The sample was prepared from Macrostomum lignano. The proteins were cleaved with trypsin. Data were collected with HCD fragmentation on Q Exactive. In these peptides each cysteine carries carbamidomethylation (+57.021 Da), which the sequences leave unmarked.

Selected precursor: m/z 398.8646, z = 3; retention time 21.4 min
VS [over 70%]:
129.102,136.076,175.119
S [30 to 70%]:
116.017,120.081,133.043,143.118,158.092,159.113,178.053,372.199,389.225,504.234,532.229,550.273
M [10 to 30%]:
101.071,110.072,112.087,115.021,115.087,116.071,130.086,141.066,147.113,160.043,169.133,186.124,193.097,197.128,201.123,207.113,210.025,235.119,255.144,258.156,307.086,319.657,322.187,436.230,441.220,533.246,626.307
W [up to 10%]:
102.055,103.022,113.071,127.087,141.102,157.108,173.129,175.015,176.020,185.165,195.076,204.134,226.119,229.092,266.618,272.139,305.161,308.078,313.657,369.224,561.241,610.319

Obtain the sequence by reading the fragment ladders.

Charge 3+ and m/z 398.8646 put the neutral mass of the precursor at 1193.572 Da.

y ions: C-terminus first, starting mass water plus a proton (19.018):
y1 175.119: +156.101 = R
y2 322.187: +147.068 = F
y3 436.230: +114.043 = N
y4 550.273: +114.043 = N
Gap between the last y ion and the whole peptide (MH+): 644.31 = residues left unassigned

b series, N-terminal residue first, counted from a proton (1.007):
b2 258.156: +257.149 = a gap (could be E + K, or R + T, in either order)
b3 372.199: +114.043 = N
b4 532.229: +160.030 = C(+57.02)

From b 532.229, y 550.273 and the neutral mass: 113.08 = L/I

Together the steps give <257.149>NCLNNFR, with each open stretch written as its mass. I and L are not distinguished.

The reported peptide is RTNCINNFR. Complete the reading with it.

RT accounts for the 257.149 gap (calc. 257.149).
Whole peptide: calculated 1193.572 Da, measured 1193.572.

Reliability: 0.99
Peak assignments:
175.119 y1
322.187 y2
436.230 y3
550.273 y4
258.156 b2
372.199 b3
532.229 b4
266.618 b4^2+
157.108 y1-H2O
158.092 y1-NH3
305.161 y2-NH3
533.246 y4-NH3
504.234 a4
112.087 imm. R-NH3
120.081 imm. F
133.043 imm. C(cam)